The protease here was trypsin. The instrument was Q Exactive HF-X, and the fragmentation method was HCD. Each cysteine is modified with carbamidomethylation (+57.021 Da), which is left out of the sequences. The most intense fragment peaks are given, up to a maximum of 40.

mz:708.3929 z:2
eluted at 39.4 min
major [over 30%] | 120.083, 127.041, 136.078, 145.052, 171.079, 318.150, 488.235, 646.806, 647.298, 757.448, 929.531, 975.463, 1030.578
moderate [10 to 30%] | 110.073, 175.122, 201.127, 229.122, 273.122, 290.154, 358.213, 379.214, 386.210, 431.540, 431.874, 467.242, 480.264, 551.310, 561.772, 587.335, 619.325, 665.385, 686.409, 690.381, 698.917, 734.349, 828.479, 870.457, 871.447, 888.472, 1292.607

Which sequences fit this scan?
SGAGLTTAAVAQNVR
Probability correct: 0.99

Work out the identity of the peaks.
175.122 -> y1, 273.122 -> b4, 358.213 -> a5, 386.210 -> b5, 587.335 -> y5, 686.409 -> y6, 757.448 -> y7, 828.479 -> y8, 929.531 -> y9, 1030.578 -> y10